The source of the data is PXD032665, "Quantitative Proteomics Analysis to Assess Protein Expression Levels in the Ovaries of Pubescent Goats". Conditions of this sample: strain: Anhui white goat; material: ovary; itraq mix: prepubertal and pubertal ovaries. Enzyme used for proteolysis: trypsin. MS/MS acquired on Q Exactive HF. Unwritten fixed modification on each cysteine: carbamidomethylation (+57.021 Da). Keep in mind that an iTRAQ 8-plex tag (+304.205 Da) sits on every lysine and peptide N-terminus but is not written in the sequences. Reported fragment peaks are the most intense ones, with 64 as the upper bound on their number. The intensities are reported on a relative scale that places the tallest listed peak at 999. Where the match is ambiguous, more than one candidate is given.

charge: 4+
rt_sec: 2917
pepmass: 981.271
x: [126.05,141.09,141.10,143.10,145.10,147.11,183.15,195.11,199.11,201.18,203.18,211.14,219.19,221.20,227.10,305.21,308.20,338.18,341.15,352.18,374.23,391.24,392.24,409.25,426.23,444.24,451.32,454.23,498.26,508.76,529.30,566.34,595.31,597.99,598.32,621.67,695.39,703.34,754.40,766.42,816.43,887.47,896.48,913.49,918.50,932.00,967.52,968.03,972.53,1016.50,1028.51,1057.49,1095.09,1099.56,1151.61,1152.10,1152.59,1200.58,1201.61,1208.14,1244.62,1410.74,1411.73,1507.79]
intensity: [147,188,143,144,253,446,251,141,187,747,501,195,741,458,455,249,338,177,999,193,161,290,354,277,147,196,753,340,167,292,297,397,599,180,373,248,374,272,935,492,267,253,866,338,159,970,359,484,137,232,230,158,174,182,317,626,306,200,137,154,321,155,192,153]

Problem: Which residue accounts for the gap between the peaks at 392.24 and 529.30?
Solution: Delta = 137.06; match: histidine (H) (residue mass 137.06).

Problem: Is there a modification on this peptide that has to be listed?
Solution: Nope.

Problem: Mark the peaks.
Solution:
341.15,int PEN
754.40,y11 2+
896.48,y5-NH3
451.32,y1
1152.10,b15 2+ iso1
595.31,int PPLTAD
766.42,y4
566.34,y2
695.39,y3
392.24,b1
454.23,int IPEN
913.49,y5
308.20,int LPP
1151.61,b15 2+
529.30,b2
1028.51,y6
1200.58,y8
1411.73,y10 iso1
1099.56,y7
1410.74,y10
1208.14,b16 2+
1507.79,y11
972.53,b12-H2O 2+

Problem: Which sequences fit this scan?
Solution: SHCIAEVEKDAIPENLPPLTADFAEDK [near certain]

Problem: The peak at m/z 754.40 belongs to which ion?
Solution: The ion y11 2+ accounts for m/z 754.40: the last 11 residues (PPLTADFAEDK), charge 2+.

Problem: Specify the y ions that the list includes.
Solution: y1, y2, y3, y4, y5, y6, y7, y8, y10 and y11.

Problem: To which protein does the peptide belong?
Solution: Albumin (ALB, P02769, Bos taurus), residues 310 to 336.